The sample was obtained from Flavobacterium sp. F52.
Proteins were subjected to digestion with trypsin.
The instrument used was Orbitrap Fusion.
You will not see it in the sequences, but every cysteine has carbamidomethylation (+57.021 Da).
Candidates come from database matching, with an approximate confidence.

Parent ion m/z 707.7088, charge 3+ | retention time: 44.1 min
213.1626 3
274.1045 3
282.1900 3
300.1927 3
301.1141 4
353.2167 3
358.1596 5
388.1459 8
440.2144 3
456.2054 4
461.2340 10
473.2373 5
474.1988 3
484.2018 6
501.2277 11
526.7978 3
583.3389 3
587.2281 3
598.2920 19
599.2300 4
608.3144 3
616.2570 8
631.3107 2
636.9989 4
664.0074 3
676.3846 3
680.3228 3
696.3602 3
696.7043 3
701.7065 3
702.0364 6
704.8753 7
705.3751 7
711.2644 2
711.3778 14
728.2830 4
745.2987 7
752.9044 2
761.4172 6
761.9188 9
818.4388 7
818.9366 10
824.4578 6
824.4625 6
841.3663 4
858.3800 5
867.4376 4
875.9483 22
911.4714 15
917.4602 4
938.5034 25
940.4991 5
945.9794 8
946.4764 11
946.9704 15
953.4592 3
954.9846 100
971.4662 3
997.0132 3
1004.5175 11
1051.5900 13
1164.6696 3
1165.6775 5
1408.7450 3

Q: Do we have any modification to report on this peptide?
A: None to report.

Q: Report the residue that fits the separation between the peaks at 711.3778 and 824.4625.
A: The interval measures 113.0847 and matches leucine or isoleucine (L/I), residue mass 113.0841.

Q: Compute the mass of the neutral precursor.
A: 2120.105 Da, obtained as 3 × (m/z − 1.00728).

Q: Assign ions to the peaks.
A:
213.1626 → b2
274.1045 → int. SAD
300.1927 → b3
301.1141 → int. ADN
353.2167 → b4-H2O
358.1596 → int. LDE
388.1459 → int. SADN
461.2340 → y4
598.2920 → y5
696.3602 → b7-NH3
701.7065 → precursor-H2O³⁺
702.0364 → precursor-NH3³⁺
704.8753 → y12²⁺
705.3751 → y12²⁺ iso1
711.3778 → y6
752.9044 → y13-NH3²⁺
761.4172 → y13²⁺
761.9188 → y13²⁺ iso1
818.4388 → y14²⁺
818.9366 → y14²⁺ iso1
824.4625 → y7
867.4376 → y15-NH3²⁺
875.9483 → y15²⁺
911.4714 → y16²⁺
938.5034 → y8
945.9794 → y17-H2O²⁺
946.4764 → y17-NH3²⁺
946.9704 → y17-NH3²⁺ iso1
954.9846 → y17²⁺
1004.5175 → y18²⁺
1051.5900 → y9
1164.6696 → y10
1408.7450 → y12

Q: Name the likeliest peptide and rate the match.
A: LVSADNLDELINLLHNEAK (0.99)

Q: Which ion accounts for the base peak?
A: The signal at m/z 954.9846 is annotated y17²⁺: the last 17 residues (SADNLDELINLLHNEAK), charge 2+.

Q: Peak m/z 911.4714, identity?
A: The signal at m/z 911.4714 is annotated y16²⁺: the last 16 residues (ADNLDELINLLHNEAK), charge 2+.

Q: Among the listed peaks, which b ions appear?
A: b2 and b3.

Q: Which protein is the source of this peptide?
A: Electron transfer flavoprotein subunit beta (NU08_1075, A0A444W318, Flavobacterium anhuiense), residues 228 to 246; it is shared, with other genes numbering 1.